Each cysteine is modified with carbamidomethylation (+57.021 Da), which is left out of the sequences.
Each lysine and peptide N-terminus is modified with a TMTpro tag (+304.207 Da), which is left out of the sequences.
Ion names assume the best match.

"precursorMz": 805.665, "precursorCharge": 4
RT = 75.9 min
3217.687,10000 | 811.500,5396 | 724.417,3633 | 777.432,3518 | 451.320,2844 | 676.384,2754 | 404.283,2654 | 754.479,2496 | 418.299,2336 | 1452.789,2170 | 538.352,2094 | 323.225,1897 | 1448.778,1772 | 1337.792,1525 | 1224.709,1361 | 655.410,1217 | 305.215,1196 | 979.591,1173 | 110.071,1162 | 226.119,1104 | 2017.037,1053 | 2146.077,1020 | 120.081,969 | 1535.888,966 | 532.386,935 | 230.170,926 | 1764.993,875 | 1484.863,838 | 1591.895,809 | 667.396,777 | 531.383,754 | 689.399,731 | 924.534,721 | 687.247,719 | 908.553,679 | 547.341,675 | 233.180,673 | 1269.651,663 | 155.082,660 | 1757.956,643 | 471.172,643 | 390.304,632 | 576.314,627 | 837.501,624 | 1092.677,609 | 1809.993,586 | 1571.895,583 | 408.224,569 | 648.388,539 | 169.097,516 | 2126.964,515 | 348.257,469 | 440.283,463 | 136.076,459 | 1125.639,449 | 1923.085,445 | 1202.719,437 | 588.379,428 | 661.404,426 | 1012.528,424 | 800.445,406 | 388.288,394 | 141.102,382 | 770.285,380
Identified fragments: {"451.320": "y1 +K", "538.352": "y2 +S", "667.396": "y3 +E", "724.417": "y4 +G", "837.501": "y5 +L", "924.534": "y6 +S", "1269.651": "y9 +SEE", "404.283": "b1 +V", "655.410": "b4 +PPG", "754.479": "b5 +V", "811.500": "b6 +G", "908.553": "b7 +P", "979.591": "b8 +A", "1092.677": "b9 +I", "226.119": "internal GPA", "408.224": "internal PPGVG", "471.172": "internal PEED", "687.247": "internal PEEDTD", "305.215": "intact tag"}
Peptide candidates:
1. VPPGVGPAIPEEDTDTASEESLGESK | near certain, 99%
Mods: only the fixed ones
Molecular formula: C126[13C]14H225N29[15N]4O52
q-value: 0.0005
Order not fixed by the main ion series: P2-G4, P10-A17, S18-E20

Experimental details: In terms of species, the sample is from Rattus norvegicus. Sample details: material: hippocampus; time: aged (70 weeks old at start); tmt mix: ethanol gavage and water gavage rats; fraction: 13. The digest was prepared with trypsin. The mass spectrometer was Q Exactive HF.